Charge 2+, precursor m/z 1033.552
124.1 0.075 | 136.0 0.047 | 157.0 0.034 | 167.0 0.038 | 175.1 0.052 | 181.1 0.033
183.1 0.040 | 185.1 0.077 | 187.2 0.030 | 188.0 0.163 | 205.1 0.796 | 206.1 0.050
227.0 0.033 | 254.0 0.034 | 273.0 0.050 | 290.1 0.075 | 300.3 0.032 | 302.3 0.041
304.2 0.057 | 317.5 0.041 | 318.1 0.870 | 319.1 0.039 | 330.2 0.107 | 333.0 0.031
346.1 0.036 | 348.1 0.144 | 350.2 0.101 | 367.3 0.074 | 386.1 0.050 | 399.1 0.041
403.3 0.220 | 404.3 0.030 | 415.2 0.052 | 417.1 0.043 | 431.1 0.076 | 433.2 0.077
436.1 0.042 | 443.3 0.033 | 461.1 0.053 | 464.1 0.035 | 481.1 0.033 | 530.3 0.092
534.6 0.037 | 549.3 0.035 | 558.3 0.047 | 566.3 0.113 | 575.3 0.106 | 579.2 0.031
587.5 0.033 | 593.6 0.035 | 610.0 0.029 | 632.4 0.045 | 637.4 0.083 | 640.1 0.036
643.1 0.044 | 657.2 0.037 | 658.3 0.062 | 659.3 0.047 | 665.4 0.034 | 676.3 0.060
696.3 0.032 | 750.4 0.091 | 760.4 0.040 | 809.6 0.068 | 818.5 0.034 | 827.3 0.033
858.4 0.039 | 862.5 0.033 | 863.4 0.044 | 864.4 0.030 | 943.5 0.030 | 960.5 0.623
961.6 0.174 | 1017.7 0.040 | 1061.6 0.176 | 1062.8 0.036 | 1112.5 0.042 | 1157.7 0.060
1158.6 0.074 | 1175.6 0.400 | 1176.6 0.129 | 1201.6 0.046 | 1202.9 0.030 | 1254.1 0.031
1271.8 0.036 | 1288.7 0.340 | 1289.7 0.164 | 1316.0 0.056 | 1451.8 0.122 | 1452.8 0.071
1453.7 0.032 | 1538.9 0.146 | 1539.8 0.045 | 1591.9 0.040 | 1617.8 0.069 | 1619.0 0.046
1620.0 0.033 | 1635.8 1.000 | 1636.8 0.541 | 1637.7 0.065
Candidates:
1. GM[+15.9949]LLPSYLNTPLLAYVER - firm
Formula: C95H152N22O27S; Explained intensity: 69%; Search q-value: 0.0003; Neutral mass: 2065.089 Da; Stretches of unproven order: G1-M2, P11-L12
Identified fragments: 136.0 (imm. Y) | 157.0 (y1-H2O) | 175.1 (y1) | 187.2 (b2-H2O) | 188.0 (b2-NH3) | 205.1 (b2) | 290.1 (a3) | 300.3 (b3-H2O) | 304.2 (y2) | 318.1 (b3) | 386.1 (y3-NH3) | 403.3 (y3) | 404.3 (y3 isotope) | 549.3 (y4-NH3) | 566.3 (y4) | 637.4 (y5) | 750.4 (y6) | 760.4 (b7-H2O) | 818.5 (y14++) | 943.5 (y8-NH3) | 960.5 (y8) | 961.6 (y8 isotope) | 1061.6 (y9) | 1158.6 (y10-NH3) | 1175.6 (y10) | 1176.6 (y10 isotope) | 1288.7 (y11) | 1289.7 (y11 isotope) | 1451.8 (y12) | 1452.8 (y12 isotope) | 1538.9 (y13) | 1539.8 (y13 isotope) | 1617.8 (y14-H2O) | 1635.8 (y14) | 1636.8 (y14 isotope)

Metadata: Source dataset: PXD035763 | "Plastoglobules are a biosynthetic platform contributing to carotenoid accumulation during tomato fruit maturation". Taxon: Solanum lycopersicum. Plastoglobules were isolated from chloroplasts of mature green tomato fruit and chromoplasts of ripe red fruit. Their proteomes were compared to test whether chromoplast plastoglobules act as a carotenoid biosynthesis platform. Two independent biological replicates were analysed per plastid type. Sample conditions: strain: Micro-Tom; material: fruit plastoglobules. The digestion used trypsin. Instrument of acquisition: Orbitrap Exploris 480. MS2 resolution: low (0.5 m/z tolerance).